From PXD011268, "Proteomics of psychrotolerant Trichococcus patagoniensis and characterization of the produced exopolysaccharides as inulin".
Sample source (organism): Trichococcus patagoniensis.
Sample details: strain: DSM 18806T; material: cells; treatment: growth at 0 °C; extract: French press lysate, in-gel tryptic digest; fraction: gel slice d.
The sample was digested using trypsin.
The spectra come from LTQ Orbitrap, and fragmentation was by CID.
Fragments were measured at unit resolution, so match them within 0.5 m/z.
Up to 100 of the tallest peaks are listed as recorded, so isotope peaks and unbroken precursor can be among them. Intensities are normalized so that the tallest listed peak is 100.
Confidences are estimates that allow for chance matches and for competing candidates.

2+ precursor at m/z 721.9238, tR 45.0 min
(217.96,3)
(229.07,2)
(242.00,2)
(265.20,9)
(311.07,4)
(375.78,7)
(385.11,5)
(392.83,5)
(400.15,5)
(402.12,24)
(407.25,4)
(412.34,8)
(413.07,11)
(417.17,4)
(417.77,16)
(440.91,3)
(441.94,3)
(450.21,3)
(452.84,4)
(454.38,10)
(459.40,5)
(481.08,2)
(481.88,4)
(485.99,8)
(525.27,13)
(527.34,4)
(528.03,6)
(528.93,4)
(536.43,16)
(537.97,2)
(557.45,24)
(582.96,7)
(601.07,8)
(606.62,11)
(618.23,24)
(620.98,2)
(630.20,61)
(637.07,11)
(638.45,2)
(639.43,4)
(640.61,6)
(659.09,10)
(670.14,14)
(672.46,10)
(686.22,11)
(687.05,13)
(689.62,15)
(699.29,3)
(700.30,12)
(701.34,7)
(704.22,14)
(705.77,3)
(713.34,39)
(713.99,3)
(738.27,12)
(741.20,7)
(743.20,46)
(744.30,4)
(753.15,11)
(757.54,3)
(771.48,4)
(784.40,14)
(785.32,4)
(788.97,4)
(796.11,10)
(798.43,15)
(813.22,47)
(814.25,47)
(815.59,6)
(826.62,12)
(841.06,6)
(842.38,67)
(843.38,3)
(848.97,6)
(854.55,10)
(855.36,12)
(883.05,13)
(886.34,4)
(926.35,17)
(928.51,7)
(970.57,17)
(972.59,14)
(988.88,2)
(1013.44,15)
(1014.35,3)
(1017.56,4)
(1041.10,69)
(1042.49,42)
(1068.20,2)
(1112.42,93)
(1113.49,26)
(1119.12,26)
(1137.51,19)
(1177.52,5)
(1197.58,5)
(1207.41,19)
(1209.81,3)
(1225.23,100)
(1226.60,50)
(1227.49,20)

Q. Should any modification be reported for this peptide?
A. Yes. What should be reported: cyclisation to pyroglutamate on the N-terminus.

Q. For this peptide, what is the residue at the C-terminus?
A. A, that is, alanine.

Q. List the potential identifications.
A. [-17.0265]-QPYTKVIIDAIKA
Certainty: 99%

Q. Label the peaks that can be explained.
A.
217.96 → y2
385.11 → y4-17
402.12 → y4
536.43 → y10^2+
601.07 → b5
630.20 → y6
700.30 → b6
701.34 → b6 isotope
743.20 → y7
744.30 → y7 isotope
813.22 → b7
842.38 → y8
843.38 → y8 isotope
926.35 → b8
970.57 → y9
1013.44 → a9
1112.42 → b10
1113.49 → b10 isotope
1207.41 → b11-18